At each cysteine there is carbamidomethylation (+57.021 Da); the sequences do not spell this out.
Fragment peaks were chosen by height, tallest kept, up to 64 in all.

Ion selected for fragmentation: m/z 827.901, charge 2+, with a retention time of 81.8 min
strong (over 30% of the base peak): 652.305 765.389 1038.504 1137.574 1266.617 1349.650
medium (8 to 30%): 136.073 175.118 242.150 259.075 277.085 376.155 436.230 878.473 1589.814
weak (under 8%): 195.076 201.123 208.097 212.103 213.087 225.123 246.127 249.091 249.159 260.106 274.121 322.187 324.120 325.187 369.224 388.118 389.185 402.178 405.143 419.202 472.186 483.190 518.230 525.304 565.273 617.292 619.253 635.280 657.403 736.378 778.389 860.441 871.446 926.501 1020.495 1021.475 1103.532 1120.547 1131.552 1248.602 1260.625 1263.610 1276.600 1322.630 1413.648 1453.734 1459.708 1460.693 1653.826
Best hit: LQM(+15.99)EVCLLSENFR (very high, 99%)
Mods: oxidation on M3 | Formula: C70H115N19O23S2 | Monoisotopic mass: 1653.7855 Da | Explained intensity: 75% | Backbone bonds with an ion: 11 of 12 | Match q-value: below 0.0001
Explained peaks: [(175.118, "y_1"), (322.187, "y_2"), (436.230, "y_3"), (565.273, "y_4"), (652.305, "y_5"), (765.389, "y_6"), (878.473, "y_7"), (1038.504, "y_8"), (1137.574, "y_9"), (1266.617, "y_10"), (1413.648, "y_11"), (242.150, "b_2"), (389.185, "b_3"), (518.230, "b_4"), (617.292, "b_5"), (419.202, "y_3-17"), (635.280, "y_5-17"), (1020.495, "y_8-18"), (1021.475, "y_8-17"), (1120.547, "y_9-17"), (1248.602, "y_10-18"), (1349.650, "y_11-64"), (225.123, "b_2-17"), (325.187, "b_3-64"), (201.123, "LS internal"), (246.127, "CL-28 internal"), (249.091, "M(+15.99)E-28 internal"), (259.075, "M(+15.99)E-18 internal"), (260.106, "VC internal"), (274.121, "CL internal"), (277.085, "M(+15.99)E internal"), (376.155, "M(+15.99)EV internal"), (405.143, "QM(+15.99)E internal")]

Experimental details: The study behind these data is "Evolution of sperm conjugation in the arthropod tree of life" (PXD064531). Recorded for this sample: organism: Cuerna striata; material: spermatostyles (pooled from several males); extract: SDS-PAGE gel slice, in-gel tryptic digest; fraction: gel slice 2. The sample was digested using trypsin. Acquired on Orbitrap Fusion Lumos.